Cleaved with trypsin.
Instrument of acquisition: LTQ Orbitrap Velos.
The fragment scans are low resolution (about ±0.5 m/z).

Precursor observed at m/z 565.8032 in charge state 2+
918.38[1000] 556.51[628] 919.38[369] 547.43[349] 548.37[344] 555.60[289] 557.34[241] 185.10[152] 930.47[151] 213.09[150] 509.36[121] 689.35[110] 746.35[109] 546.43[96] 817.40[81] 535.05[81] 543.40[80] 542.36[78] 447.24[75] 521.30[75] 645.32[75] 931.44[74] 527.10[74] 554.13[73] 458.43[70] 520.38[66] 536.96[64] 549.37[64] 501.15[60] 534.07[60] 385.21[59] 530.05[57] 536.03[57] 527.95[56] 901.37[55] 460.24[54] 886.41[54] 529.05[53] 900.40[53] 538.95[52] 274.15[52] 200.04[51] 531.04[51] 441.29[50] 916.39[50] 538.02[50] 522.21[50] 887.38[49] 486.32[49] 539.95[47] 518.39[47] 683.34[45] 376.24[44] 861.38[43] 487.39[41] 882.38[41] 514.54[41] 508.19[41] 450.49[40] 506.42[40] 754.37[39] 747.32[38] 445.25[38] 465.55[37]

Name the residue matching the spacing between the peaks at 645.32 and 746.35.
The peaks are 101.03 apart, matching threonine (T) with residue mass 101.05.

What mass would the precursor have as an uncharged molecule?
From (m/z − 1.00728) × 2 we get 1129.592 Da.

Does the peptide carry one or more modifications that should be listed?
No.

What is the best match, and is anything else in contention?
1. LVGDTSLNSPK	99%

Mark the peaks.
445.25 -> y4, 645.32 -> y6, 746.35 -> y7, 861.38 -> y8, 918.38 -> y9, 509.36 -> y10^2+, 213.09 -> b2, 385.21 -> b4, 486.32 -> b5, 900.40 -> y9-H2O, 901.37 -> y9-NH3, 185.10 -> a2, 556.51 -> p-H2O^2+, 747.32 -> y7 isotope, 919.38 -> y9 isotope

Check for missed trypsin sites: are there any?
No site was missed.

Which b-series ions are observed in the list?
b2, b4 and b5.